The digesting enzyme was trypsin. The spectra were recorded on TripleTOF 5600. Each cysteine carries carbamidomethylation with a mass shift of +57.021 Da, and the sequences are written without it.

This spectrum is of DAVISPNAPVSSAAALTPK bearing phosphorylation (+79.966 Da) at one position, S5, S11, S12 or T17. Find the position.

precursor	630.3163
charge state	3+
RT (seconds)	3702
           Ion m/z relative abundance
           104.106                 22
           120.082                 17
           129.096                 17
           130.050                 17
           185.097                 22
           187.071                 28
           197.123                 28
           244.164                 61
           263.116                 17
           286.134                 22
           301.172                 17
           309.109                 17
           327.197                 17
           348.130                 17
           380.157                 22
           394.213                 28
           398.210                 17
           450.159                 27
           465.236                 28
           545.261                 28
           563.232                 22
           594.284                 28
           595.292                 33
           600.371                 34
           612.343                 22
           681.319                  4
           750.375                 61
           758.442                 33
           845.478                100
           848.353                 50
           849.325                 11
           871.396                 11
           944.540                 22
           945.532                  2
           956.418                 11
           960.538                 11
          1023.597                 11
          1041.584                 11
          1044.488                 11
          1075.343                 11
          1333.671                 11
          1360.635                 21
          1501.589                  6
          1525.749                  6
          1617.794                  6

There is a fit between y9+ at 845.478, b8+ at 848.353 and y10+ at 944.540 and S5, and none between y9+ at 845.478, b8+ at 848.353 and y10+ at 944.540 and S11. Placement on S5 fits y8+ at 758.442, y9+ at 845.478 and b8+ at 848.353; placement on S12 does not. The evidence from y6+ at 600.371, y9+ at 845.478 and b8+ at 848.353 fits S5 and not T17. site: S5 | peptide: DAVIS[Phospho]PNAPVSSAAALTPK.

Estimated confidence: secure, 99%
Assigned peaks: 845.478 is y9+; 244.164 is y2+; 750.375 is b8-H3PO4+; 848.353 is b8+; 600.371 is y6+; 758.442 is y8+; 187.071 is b2+; 380.157 is int VIS[Phospho]; 944.540 is y10+; 1360.635 is b14+; 327.197 is y3-H2O+; 1041.584 is y11+; 1023.597 is y11-H2O+; 1044.488 is b10+; 1333.671 is b15-H3PO4+